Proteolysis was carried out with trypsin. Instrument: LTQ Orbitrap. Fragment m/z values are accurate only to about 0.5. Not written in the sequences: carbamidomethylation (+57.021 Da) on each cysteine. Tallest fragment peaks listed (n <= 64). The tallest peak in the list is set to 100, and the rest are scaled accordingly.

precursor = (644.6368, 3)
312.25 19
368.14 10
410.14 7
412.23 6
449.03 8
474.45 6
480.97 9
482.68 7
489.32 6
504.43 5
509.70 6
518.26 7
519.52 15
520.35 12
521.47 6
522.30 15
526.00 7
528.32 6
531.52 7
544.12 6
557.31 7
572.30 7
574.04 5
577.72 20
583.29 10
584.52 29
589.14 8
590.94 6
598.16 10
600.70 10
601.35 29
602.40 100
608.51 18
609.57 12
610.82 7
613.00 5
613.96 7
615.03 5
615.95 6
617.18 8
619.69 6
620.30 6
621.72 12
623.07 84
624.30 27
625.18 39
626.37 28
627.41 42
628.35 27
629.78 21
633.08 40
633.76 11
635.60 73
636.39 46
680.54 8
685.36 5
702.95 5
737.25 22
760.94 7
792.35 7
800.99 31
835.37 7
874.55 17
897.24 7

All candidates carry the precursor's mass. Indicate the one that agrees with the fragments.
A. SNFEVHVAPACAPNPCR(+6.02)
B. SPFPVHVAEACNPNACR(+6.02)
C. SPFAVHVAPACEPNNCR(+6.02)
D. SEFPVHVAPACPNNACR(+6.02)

B

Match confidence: confident
Marked peaks: y5^2+ (312.25), y3 (412.23), b10^2+ (518.26), b5 (528.32), b11^2+ (598.16), y5 (623.07), y12^2+ (702.95), y6 (737.25), b14^2+ (760.94), y14^2+ (800.99), b8 (835.37), y15^2+ (874.55), y7 (897.24)